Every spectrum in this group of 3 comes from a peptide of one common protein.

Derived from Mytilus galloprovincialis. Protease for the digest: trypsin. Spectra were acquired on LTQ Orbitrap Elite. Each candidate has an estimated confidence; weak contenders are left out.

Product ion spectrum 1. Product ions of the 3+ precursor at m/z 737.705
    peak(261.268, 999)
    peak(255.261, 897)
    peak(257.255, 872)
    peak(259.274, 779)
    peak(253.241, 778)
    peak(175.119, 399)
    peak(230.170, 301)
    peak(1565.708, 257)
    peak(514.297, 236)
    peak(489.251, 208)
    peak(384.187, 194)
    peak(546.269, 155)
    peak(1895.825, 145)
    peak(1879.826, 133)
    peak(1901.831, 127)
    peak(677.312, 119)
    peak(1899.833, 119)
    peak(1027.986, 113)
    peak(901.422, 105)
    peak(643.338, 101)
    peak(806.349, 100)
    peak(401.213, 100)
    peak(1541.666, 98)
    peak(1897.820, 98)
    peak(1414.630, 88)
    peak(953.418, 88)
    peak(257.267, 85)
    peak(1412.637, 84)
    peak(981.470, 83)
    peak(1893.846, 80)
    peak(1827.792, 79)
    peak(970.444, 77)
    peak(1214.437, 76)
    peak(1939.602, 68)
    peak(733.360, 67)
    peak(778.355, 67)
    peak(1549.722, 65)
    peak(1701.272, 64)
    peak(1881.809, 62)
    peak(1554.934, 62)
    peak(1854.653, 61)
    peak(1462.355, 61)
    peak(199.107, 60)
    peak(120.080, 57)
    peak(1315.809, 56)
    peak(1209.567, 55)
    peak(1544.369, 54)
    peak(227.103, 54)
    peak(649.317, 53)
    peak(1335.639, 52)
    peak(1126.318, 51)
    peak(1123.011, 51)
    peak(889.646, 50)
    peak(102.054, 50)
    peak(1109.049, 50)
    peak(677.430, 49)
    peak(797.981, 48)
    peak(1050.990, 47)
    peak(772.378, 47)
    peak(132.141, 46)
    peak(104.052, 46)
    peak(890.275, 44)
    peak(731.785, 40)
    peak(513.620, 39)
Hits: {"(tmt)-GSDGMEFK(tmt)EEELPER": "99%"}
Peak identities: [(175.119, "y1"), (401.213, "y3"), (514.297, "y4"), (643.338, "y5"), (772.378, "y6"), (901.422, "y7"), (489.251, "b3"), (546.269, "b4"), (677.312, "b5"), (806.349, "b6"), (953.418, "b7"), (384.187, "y3-NH3"), (649.317, "a5"), (778.355, "a6"), (102.054, "Imm-E"), (104.052, "Imm-M"), (120.080, "Imm-F"), (230.170, "tag ion")]

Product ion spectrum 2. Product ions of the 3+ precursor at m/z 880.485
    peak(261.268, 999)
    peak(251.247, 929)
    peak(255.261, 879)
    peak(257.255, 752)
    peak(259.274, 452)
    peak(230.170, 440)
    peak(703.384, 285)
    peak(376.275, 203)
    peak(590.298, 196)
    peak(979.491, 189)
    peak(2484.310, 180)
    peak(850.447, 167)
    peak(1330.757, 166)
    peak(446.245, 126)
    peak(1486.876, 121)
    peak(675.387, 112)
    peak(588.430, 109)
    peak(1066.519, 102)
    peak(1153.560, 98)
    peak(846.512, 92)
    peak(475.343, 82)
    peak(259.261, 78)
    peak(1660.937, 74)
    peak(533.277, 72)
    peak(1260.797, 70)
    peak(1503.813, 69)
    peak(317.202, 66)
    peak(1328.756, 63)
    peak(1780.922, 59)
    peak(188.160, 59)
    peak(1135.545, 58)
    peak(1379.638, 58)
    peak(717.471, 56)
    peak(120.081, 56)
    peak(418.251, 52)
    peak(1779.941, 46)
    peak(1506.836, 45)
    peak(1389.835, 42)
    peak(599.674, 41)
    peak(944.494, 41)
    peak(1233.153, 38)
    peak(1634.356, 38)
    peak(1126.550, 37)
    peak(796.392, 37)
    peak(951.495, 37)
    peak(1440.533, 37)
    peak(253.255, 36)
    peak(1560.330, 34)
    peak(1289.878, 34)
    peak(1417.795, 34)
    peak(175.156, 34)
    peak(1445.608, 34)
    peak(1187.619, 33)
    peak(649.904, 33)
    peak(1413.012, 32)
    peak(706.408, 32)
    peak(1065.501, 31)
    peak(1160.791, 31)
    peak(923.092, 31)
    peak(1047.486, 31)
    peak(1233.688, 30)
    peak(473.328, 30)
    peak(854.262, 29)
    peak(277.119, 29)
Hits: {"(tmt)-SESGIFESSPEGK(tmt)EEIVK(tmt)": "99%"}
Peak identities: [(376.275, "y1"), (475.343, "y2"), (588.430, "y3"), (717.471, "y4"), (846.512, "y5"), (1260.797, "y7"), (1389.835, "y8"), (1486.876, "y9"), (1660.937, "y11"), (317.202, "b1"), (446.245, "b2"), (533.277, "b3"), (590.298, "b4"), (703.384, "b5"), (850.447, "b6"), (979.491, "b7"), (1066.519, "b8"), (1153.560, "b9"), (1379.638, "b11"), (1135.545, "b9-H2O"), (418.251, "a2"), (675.387, "a5"), (951.495, "a7"), (120.081, "Imm-F"), (230.170, "tag ion")]

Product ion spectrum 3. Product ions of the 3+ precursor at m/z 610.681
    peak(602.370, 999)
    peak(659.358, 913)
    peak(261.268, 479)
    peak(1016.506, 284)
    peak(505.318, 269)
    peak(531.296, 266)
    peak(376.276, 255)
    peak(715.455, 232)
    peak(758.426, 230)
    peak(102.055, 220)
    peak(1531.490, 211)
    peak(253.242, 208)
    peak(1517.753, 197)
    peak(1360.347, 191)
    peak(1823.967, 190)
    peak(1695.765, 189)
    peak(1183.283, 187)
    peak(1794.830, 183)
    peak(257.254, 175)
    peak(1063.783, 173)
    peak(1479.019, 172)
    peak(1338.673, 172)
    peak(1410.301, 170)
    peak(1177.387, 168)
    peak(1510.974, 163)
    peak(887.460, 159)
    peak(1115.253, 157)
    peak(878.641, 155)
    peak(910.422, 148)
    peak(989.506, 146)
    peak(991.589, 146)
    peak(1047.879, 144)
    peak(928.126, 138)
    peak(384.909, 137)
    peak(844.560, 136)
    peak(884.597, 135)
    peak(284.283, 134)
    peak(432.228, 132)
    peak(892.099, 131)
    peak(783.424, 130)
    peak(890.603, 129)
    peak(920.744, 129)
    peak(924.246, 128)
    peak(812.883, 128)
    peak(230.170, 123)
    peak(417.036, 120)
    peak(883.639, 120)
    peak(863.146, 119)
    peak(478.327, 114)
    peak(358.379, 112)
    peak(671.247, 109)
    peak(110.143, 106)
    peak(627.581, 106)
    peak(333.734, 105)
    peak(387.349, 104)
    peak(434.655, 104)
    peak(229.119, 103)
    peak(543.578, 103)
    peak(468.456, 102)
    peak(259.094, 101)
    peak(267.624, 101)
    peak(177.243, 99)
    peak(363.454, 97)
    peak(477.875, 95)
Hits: {"(tmt)-SDVQVEEVLPEK(tmt)": "99%"}
Peak identities: [(376.276, "y1"), (505.318, "y2"), (602.370, "y3"), (715.455, "y4"), (432.228, "b2"), (531.296, "b3"), (659.358, "b4"), (758.426, "b5"), (887.460, "b6"), (1016.506, "b7"), (102.055, "Imm-E"), (230.170, "tag ion")]

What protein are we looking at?
LIM zinc-binding domain-containing protein (MGAL_10B005440, A0A8B6GV25).

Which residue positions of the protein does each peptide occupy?
SESGIFESSPEGKEEIVK (278-295), SDVQVEEVLPEK (296-307), GSDGMEFKEEELPER (368-382).

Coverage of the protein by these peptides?
45 of 700 residues covered (6%).